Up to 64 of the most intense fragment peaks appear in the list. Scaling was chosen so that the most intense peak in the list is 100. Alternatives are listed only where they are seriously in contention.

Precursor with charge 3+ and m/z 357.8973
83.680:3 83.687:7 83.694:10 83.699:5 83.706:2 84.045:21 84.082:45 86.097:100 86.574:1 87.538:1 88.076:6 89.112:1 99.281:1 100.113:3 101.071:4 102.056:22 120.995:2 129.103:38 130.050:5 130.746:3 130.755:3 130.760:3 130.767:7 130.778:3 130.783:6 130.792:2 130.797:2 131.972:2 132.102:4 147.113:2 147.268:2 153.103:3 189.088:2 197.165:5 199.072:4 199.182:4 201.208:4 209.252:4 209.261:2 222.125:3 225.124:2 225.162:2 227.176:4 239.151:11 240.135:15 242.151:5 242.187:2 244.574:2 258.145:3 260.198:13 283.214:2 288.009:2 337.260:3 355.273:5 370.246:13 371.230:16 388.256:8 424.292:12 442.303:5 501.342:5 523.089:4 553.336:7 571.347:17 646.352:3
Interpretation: KLISELQKL
Probability correct: 99%
PTMs: none | Precursor error: +0.1 ppm | Intensity explained: 60% | Bonds covered: 7 of 8 | From protein: Telomere-associated protein RIF1 (RIF1, Q5UIP0) | Position in protein: 232-240 | Species: Homo sapiens | Order not fixed by the main ion series: K1-L2
Annotation: immonium E-H2O = 84.045, immonium K-NH3 = 84.082, immonium L/I = 86.097, immonium Q = 101.071, immonium E = 102.056, y_1+ = 132.102, b_2-NH3+ = 225.162, b_2+ = 242.187, y_2+ = 260.198, b_3-H2O+ = 337.260, b_3+ = 355.273, y_3-H2O+ = 370.246, y_3-NH3+ = 371.230, y_3+ = 388.256, b_4-H2O+ = 424.292, b_4+ = 442.303, y_4+ = 501.342, b_5-H2O+ = 553.336, b_5+ = 571.347

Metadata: Biological source: Homo sapiens. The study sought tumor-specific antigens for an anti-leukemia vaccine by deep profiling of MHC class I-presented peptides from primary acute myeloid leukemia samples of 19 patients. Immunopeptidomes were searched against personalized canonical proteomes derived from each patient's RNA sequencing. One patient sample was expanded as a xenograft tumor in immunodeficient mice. Sample details: material: leukemic blasts; clinical group: acute myeloid leukemia; extract: MHC class I peptides. A protease was not used on the sample before the peptides were measured. Spectra from Q Exactive HF.